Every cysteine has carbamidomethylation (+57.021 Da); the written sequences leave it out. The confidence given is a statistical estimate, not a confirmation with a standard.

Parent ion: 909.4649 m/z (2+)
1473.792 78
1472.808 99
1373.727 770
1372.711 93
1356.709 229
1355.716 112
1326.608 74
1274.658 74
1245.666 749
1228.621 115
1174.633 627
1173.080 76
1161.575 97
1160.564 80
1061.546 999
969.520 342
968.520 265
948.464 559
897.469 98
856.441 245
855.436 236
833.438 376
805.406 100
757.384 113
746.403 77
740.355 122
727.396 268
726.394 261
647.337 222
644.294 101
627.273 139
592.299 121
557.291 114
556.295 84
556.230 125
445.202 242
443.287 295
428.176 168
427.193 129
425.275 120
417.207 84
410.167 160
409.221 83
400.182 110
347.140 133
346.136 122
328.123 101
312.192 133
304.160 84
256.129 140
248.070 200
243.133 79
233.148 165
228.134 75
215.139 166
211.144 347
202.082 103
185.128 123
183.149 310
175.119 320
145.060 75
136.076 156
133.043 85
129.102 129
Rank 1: GSSNVQAIIDSVTEIER
Conf.: secure, 99%
Monoisotopic mass: 1816.9167 Da
Precursor error: -0.8 ppm
Matched intensity: 57%
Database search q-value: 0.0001
Organism: Giardia intestinalis
Precursor neutral mass: 1816.915 Da
Order not fixed by the main ion series: G1-S2, S3-N4, T13-I15
Identified fragments:
175.119 → y1
304.160 → y2
647.337 → y5
746.403 → y6
833.438 → y7
948.464 → y8
1061.546 → y9
1174.633 → y10
1245.666 → y11
1373.727 → y12
1472.808 → y13
145.060 → b2
346.136 → b4
445.202 → b5
644.294 → b7
757.384 → b8
1355.716 → y12-H2O
1356.709 → y12-NH3
328.123 → b4-H2O
427.193 → b5-H2O
428.176 → b5-NH3
627.273 → b7-NH3
740.355 → b8-NH3
417.207 → a5
185.128 → int AI
202.082 → int SN
215.139 → int EI-CO
228.134 → int VQ
243.133 → int EI

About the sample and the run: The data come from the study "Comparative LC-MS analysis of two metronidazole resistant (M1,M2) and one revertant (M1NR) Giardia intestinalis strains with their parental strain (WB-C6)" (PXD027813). Species of origin: Giardia lamblia ATCC 50803. The sample: material: trophozoite cells; medium: TYI-S-33; strain: WB-C6; genotype: parental, metronidazole sensitive. For digestion, trypsin was used. Which instrument and fragmentation? Q Exactive Plus and HCD.